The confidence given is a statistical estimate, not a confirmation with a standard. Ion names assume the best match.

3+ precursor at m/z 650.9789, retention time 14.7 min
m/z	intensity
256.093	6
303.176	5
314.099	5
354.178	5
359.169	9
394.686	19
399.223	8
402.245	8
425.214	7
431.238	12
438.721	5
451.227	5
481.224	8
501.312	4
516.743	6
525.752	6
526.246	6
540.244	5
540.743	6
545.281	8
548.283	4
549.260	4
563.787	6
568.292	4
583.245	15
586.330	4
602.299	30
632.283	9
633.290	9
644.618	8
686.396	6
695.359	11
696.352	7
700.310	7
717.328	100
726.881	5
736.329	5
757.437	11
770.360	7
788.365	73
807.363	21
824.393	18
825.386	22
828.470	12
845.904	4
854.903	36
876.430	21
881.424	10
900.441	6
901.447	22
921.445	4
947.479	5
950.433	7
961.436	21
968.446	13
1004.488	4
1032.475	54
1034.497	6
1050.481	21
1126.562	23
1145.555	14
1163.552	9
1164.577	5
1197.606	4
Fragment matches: y7+ (717.328), y8+ (788.365), b11-H2O+ (1032.475), y18++ (854.903), y6+ (602.299), y12+ (1126.562), y9+ (901.447), b8+ (825.386), b11+ (1050.481), b8-H2O+ (807.363), b10-H2O+ (961.436), y8++ (394.686), b12-H2O+ (1145.555), y4+ (431.238), y7++ (359.169), b12+ (1163.552), y5+ (545.281), b10-H2O++ (481.224), y7-NH3+ (700.310), y12++ (563.787), b11-H2O++ (516.743), b11++ (525.752), y9++ (451.227), b7-H2O+ (736.329), y2+ (303.176), y13+ (1197.606), y18-H2O++ (845.904)
Likeliest peptide: ELGTDTHAPGALAN[Deamidated]GNGAQR
How sure: 98%
PTMs: deamidation on N14; Mass error: -2.2 ppm; Explained intensity: 66%; Backbone bonds with an ion: 10 of 19; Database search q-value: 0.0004; Protein match: carbonic anhydrase (cynT, Q1D328); Location: 219-238; Residues whose order the peaks leave open: E1-L2, G3-H7, P9-A11, G17-A18, Q19-R20

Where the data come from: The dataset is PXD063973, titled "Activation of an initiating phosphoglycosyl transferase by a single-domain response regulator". The origin of the sample is Myxococcus xanthus DK 1622. Conditions of this sample: strain: DK1622 background; material: cells. The protein sample was treated with trypsin for digestion. Data were collected with HCD fragmentation on Orbitrap Exploris 480.